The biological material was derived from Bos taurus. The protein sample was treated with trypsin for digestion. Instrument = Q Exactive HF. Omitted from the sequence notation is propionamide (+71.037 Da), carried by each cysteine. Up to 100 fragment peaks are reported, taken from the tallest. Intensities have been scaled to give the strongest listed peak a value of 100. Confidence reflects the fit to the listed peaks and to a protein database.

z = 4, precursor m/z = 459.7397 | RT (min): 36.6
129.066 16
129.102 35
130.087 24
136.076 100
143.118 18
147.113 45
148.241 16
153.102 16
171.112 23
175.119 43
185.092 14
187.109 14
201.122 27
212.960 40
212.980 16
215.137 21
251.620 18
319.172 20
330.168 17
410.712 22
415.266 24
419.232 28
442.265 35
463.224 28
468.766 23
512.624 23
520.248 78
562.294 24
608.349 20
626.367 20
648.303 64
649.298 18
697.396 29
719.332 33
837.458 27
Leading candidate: VRPVSSAASVYAGAGGSGSR
Probability correct: 90%
Theoretical neutral mass: 1834.9286 Da
Precursor mass error: +0.6 ppm
Cleavages seen: 9 of 19
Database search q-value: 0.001
Source protein: KRT18 protein (KRT18, A6H7D3)
Position in protein: 38-57
Protein's organism: Bos taurus
Residues the ladder does not order: V1-S5, A8-Y11, G13-A14, G16-S17, G18-S19
Annotation: [(175.119, "y1"), (319.172, "y3"), (463.224, "y5"), (520.248, "y6"), (648.303, "y8"), (719.332, "y9"), (649.298, "y15++"), (626.367, "b6"), (697.396, "b7"), (251.620, "y6-H2O++"), (608.349, "b6-H2O"), (837.458, "b9-H2O"), (419.232, "b9-H2O++"), (468.766, "b10-H2O++"), (129.066, "AG internal"), (187.109, "VS internal"), (136.076, "Y immonium")]